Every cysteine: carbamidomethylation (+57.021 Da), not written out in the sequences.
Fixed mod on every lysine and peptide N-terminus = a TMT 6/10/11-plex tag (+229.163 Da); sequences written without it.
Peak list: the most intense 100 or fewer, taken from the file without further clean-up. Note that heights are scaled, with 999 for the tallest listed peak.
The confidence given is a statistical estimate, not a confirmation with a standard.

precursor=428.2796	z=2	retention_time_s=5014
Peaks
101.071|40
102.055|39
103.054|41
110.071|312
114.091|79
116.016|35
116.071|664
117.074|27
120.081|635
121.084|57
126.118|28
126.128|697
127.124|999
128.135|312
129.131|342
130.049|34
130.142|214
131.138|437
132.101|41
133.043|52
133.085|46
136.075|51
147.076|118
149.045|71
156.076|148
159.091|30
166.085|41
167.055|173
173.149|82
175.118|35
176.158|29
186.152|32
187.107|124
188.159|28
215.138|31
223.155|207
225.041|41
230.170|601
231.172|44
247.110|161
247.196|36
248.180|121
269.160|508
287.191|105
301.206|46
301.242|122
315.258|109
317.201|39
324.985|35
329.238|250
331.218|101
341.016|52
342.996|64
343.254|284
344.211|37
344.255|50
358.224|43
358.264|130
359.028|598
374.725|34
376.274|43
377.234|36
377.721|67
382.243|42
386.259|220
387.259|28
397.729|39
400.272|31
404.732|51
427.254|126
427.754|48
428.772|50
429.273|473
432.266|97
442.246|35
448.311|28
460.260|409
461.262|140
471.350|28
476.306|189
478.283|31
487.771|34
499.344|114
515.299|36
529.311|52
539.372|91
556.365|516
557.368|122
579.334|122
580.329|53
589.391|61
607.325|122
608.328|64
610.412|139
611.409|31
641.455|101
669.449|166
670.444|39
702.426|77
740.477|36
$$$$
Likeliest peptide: GVIGIAP 98%
Mods: only the fixed ones | Elemental formula: C37[13C]4H71N8[15N]O10 | Calculated monoisotopic mass: 854.5428 Da | Share of listed intensity explained: 43% | Bond coverage: 6 of 6 | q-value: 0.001 | Taxon: Equus caballus | Termini: one end was not made by the enzyme | Stretches of unproven order: none
Peak annotations: 116.071 y1; 117.074 y1 13C; 126.118 tag reporter; 126.128 tag reporter; 127.124 tag reporter; 128.135 tag reporter; 129.131 tag reporter; 130.142 tag reporter; 131.138 tag reporter; 187.107 y2; 230.170 whole tag; 231.172 whole tag 13C; 287.191 b1; 358.264 a2; 386.259 b2; 387.259 b2 13C; 471.350 a3; 499.344 b3; 556.365 b4; 557.368 b4 13C; 641.455 a5; 669.449 b5

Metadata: The sample comes from Equus caballus. Recorded for this sample: material: saliva; mixed conditions: acute abdominal disease and healthy horses with pooled internal standard. The sample was digested using trypsin. Note that the instrument was Q Exactive Plus.